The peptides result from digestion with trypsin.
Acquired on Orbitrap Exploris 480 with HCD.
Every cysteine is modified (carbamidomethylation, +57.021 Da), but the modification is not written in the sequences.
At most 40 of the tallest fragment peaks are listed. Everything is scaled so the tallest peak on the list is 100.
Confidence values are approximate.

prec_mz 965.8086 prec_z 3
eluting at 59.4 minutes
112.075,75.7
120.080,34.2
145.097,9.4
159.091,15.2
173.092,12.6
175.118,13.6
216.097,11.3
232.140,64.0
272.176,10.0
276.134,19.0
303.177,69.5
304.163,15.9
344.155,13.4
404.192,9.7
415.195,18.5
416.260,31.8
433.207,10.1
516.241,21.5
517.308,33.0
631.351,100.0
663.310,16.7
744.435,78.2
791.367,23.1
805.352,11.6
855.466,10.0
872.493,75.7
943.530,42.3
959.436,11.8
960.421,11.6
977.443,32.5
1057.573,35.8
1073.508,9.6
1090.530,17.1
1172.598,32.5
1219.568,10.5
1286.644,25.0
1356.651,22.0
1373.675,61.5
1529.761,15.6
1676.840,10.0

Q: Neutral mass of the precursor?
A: Subtract 1.00728 from the m/z and multiply the result by 3: 2894.404 Da.

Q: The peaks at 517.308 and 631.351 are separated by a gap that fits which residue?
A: Subtraction gives 114.043, which matches the residue mass of asparagine (N) (114.043).

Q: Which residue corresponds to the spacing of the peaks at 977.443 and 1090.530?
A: Peak-to-peak difference 113.087; matches leucine or isoleucine (L/I), residue mass 113.084.

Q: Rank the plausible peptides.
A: ATSQQFQWIEFK[+27.9949]SNDNAQINTLAGR
ID confidence: 90%

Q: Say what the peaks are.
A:
y1	175.118
y2	232.140
y3	303.177
y4	416.260
y5	517.308
y6	631.351
y7	744.435
y8	872.493
y9	943.530
y10	1057.573
y11	1172.598
y12	1286.644
y13	1373.675
y14	1529.761
y15	1676.840
b2	173.092
b5	516.241
b6	663.310
b7	791.367
b8	977.443
b9	1090.530
b10	1219.568
y8-NH3	855.466
y13-NH3	1356.651
b8-H2O	959.436
b8-NH3	960.421
b9-NH3	1073.508
a2	145.097
int. SQ	216.097
int. QF	276.134
int. FK[+27.9949]	304.163
int. SQQ	344.155
int. QQF	404.192
int. EFK[+27.9949]-H2O	415.195
int. EFK[+27.9949]	433.207
Imm-F	120.080
Imm-W	159.091

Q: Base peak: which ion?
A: m/z: 631.351 | Ion: y6 | Description: the last 6 residues (NTLAGR), charge 1+

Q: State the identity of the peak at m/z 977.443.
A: That peak, m/z 977.443, is b8: the first 8 residues (ATSQQFQW), charge 1+.

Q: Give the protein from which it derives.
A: Cruciferin CRU4 (CRU4, P33522, Brassica napus), residues 390 to 414 (shared; other genes: 5).